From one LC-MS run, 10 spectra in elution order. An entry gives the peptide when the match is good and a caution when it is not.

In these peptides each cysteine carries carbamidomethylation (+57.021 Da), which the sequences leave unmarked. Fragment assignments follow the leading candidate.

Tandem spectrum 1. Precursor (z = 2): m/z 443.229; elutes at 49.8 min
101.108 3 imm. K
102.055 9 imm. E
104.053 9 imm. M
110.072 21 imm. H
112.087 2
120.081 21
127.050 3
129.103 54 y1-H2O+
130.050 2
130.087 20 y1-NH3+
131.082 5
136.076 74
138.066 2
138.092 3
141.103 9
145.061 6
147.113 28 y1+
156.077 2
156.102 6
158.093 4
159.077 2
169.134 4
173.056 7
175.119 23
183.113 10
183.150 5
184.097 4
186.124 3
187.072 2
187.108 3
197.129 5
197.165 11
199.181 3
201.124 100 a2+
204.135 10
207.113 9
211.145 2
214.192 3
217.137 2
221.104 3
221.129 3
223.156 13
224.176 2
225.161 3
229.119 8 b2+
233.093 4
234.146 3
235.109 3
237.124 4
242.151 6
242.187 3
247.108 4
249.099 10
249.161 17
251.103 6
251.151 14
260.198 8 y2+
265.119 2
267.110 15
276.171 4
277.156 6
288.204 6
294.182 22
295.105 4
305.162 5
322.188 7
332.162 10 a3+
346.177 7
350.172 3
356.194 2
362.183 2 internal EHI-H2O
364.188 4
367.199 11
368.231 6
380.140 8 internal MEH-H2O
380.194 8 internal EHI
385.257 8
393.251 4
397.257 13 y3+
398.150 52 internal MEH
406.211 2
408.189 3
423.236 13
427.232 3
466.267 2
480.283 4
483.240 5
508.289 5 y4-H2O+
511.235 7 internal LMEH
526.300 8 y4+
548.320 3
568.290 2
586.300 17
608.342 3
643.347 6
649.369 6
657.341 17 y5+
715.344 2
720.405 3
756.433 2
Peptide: DLMEHIK - 0.80
Likely also present: KIYSVFK/2 at m/z 442.77, with b2+ 242.187, y2+ 294.182, y3+ 393.251, y4+ 480.283, y5+ 643.347, y6+ 756.433

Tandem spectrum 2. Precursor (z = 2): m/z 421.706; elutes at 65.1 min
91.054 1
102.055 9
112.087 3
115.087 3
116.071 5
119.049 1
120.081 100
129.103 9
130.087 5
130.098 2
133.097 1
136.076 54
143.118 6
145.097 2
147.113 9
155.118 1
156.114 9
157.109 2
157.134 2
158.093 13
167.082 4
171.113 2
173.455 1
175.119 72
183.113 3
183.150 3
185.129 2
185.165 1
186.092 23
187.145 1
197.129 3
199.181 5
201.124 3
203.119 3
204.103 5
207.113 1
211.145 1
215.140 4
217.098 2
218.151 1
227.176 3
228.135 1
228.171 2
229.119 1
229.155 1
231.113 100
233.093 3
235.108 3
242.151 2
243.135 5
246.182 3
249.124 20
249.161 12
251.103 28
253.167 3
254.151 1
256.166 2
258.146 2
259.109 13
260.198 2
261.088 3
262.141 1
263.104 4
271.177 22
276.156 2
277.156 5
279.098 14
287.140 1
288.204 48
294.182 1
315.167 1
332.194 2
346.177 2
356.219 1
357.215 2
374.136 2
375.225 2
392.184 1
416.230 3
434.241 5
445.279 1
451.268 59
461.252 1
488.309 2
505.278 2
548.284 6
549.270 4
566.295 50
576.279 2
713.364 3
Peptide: no confident match

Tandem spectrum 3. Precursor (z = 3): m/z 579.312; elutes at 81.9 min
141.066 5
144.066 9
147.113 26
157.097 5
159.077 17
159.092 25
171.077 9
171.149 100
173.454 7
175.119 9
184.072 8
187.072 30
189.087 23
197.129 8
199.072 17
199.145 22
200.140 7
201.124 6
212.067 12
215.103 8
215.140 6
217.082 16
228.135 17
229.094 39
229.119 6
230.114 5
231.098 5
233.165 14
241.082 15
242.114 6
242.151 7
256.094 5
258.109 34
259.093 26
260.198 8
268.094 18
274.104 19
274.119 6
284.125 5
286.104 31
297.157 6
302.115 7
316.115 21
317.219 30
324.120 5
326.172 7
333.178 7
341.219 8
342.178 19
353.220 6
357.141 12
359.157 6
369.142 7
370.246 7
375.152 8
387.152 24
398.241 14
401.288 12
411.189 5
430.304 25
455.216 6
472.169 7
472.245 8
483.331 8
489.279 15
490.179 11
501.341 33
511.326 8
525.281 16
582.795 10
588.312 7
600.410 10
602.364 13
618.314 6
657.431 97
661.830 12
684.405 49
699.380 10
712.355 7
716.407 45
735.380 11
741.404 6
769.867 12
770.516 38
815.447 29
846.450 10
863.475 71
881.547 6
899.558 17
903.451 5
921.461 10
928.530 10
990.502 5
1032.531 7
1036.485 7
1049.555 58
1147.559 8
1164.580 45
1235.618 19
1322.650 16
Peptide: unknown
A peptide near this m/z would explain some peaks: AGEEIGVALGIK/2 at m/z 578.83, with y1+ 147.113, b3+ 258.109, y2+ 260.198, y3+ 317.219, b4+ 387.152, y4+ 430.304, y5+ 501.341, y6+ 600.410, y7+ 657.431, y8+ 770.516, y9+ 899.558

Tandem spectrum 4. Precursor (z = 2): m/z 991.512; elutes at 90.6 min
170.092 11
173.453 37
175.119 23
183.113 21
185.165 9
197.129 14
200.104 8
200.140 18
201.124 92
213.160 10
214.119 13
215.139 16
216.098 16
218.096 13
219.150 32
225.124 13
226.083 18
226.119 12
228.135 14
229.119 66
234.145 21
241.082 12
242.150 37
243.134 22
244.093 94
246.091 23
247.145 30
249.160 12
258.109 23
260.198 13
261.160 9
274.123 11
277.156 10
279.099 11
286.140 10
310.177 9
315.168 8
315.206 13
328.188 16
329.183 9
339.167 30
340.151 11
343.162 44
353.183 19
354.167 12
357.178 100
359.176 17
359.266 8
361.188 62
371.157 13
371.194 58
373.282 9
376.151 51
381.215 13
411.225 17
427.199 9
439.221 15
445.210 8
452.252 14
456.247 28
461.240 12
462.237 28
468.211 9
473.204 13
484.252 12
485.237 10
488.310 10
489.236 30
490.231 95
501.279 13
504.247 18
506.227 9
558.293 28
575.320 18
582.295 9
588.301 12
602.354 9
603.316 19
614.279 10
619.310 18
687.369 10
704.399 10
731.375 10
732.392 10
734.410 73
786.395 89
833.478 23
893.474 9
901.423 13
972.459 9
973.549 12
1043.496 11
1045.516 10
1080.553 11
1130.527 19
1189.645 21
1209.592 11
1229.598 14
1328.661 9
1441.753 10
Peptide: unknown

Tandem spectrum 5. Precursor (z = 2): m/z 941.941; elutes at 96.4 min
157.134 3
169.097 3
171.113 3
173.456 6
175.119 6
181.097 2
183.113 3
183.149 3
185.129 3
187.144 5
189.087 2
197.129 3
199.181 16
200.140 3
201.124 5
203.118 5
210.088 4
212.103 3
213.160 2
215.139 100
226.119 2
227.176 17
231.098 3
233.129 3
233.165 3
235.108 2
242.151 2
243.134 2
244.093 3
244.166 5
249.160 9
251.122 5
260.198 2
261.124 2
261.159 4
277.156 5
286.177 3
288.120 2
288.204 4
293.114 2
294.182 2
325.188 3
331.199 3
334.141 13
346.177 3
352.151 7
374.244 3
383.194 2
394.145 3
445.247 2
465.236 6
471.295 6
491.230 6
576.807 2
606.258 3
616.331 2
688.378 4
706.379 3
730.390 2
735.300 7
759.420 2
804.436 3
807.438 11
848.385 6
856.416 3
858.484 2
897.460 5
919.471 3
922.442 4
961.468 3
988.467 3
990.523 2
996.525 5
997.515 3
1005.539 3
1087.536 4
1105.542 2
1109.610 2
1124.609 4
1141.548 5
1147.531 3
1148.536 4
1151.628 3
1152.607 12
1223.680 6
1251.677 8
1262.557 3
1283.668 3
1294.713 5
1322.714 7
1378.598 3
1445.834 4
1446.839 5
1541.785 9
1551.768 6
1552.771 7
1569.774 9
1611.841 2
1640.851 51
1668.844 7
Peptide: unassigned

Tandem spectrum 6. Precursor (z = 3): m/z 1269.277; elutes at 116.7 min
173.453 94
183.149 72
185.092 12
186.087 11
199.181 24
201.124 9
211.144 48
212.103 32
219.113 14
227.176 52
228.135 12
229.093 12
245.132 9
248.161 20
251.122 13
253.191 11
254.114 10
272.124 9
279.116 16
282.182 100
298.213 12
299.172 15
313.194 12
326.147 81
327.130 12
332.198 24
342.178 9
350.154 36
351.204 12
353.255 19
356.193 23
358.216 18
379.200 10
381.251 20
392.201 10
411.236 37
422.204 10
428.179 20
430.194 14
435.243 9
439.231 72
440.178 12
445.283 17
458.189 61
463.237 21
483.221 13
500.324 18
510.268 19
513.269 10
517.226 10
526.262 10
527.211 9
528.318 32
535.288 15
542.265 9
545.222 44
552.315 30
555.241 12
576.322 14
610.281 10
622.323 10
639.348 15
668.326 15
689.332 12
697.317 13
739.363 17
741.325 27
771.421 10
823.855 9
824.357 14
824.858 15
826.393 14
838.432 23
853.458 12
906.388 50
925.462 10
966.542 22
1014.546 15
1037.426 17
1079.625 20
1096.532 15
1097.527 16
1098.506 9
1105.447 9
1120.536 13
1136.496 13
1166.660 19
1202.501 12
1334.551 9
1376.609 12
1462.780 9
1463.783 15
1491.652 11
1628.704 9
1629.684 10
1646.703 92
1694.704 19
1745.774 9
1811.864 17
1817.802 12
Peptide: none found

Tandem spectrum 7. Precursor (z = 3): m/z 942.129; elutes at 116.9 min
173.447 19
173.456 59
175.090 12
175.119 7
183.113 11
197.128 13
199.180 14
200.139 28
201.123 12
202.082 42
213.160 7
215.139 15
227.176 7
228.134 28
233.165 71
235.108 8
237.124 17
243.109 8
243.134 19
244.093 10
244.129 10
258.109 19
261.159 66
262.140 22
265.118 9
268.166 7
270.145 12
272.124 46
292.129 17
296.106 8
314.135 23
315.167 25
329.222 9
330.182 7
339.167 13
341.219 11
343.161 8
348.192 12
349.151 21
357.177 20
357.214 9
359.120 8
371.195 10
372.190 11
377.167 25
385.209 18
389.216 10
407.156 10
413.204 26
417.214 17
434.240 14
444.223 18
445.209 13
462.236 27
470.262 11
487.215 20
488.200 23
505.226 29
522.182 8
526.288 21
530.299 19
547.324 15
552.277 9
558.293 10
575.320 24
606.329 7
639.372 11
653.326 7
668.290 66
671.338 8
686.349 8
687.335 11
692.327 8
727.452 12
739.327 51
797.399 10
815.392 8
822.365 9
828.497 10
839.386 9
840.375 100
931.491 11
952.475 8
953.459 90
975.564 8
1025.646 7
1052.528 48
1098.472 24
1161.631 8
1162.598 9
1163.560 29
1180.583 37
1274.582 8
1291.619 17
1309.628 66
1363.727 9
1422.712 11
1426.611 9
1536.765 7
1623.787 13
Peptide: no reliable match
A peptide near this m/z would explain some peaks: AAEIPTDVILFNIDNVSDQDTYQNK/3 at m/z 941.80, with b3+ 272.124, b4+ 385.209, y3+ 389.216, y4+ 552.277, y5+ 653.326, b8+ 797.399, y9+ 1098.472, y12+ 1426.611

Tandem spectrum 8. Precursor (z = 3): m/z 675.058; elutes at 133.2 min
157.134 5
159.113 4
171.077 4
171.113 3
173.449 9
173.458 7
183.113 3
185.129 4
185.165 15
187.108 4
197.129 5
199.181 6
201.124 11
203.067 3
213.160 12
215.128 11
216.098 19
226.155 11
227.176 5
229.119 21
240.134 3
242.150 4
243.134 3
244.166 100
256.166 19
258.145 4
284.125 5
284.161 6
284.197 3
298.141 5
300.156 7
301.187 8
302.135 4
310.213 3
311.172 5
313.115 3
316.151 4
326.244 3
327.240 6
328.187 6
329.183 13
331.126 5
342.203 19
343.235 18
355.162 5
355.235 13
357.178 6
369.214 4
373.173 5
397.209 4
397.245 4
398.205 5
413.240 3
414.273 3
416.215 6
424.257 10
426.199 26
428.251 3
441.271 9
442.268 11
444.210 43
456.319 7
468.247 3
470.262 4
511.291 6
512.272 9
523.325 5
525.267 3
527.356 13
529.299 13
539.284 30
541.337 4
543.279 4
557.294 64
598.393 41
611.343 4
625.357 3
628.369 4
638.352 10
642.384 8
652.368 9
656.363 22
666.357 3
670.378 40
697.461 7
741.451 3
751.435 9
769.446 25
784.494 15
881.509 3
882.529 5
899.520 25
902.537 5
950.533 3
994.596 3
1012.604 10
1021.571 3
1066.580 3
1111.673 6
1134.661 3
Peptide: no confident match

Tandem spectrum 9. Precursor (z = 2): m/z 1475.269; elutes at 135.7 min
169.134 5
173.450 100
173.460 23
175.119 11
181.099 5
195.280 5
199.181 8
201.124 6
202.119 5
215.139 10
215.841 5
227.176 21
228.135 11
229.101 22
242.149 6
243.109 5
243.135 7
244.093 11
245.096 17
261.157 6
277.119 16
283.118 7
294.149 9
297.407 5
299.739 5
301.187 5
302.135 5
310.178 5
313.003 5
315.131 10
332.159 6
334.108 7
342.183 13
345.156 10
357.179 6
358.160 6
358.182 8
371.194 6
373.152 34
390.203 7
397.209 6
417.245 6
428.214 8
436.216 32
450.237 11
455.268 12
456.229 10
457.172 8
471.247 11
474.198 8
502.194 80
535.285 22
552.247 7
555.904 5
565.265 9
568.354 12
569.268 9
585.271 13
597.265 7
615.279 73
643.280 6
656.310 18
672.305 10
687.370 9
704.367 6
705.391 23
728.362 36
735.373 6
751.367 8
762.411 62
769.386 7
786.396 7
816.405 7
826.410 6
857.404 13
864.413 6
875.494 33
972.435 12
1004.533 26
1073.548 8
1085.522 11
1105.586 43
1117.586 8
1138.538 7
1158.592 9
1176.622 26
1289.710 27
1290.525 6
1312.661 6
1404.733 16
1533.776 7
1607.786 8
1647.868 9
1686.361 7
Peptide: unknown

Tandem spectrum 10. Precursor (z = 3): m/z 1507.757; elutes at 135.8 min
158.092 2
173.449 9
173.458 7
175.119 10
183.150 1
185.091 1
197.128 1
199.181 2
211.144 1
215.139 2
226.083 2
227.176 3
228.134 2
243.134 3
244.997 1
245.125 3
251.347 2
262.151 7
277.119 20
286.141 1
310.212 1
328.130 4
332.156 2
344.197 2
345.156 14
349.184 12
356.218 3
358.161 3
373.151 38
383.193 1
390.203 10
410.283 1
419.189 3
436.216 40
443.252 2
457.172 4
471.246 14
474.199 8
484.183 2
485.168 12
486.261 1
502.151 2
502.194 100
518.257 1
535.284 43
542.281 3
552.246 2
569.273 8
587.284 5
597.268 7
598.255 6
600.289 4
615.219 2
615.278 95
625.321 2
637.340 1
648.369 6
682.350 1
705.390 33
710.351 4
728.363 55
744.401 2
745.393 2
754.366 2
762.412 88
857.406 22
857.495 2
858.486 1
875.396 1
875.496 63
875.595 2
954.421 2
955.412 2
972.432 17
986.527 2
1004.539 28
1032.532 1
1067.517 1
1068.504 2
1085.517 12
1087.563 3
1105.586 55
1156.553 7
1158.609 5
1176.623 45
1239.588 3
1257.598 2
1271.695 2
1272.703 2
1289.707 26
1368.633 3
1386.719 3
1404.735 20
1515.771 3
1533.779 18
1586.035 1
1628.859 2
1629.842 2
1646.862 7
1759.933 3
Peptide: none found

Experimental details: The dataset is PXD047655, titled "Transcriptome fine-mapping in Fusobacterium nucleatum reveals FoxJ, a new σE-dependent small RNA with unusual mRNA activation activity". Sampled organism(s): Fusobacterium nucleatum subsp. nucleatum ATCC 23726. Proteolysis: trypsin. MS instrument: Orbitrap Fusion | fragmentation: HCD.